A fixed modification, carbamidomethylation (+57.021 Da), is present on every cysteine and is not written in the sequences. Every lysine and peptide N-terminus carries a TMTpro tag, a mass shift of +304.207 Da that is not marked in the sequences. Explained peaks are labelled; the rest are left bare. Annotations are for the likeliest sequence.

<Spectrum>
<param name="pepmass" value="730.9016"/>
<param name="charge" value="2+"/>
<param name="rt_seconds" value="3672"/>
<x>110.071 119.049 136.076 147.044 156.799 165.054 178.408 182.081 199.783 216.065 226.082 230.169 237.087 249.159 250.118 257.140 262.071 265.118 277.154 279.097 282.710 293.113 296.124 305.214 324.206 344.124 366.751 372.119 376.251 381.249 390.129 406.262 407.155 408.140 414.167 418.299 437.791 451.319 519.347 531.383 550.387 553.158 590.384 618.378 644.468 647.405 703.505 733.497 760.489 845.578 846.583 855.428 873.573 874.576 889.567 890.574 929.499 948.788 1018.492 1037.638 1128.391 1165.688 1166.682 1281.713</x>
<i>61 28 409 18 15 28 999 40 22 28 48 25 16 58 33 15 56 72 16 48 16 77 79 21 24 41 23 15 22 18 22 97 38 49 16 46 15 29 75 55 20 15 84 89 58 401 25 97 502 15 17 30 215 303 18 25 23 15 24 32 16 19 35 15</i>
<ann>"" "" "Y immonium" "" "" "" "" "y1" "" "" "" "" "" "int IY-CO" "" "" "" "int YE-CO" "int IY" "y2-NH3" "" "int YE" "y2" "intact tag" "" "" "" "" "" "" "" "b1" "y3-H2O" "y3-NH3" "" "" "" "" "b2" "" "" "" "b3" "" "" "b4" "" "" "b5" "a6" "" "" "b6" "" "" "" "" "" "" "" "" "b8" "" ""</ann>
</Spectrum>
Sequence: TIAGIIYENY
Posterior probability: 0.99
Formula: C62[13C]7H106N12[15N]2O20
Share of listed intensity explained: 47%
Cleavages seen: 8 of 9
Termini: one end was not made by the enzyme
Residues the ladder does not order: Y7-E8

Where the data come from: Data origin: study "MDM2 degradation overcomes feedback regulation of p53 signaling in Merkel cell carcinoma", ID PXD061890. In terms of species, the sample is from Homo sapiens. Cleavage enzyme: trypsin. Mass spectrometer: Orbitrap Fusion Lumos. Fragmentation method: HCD.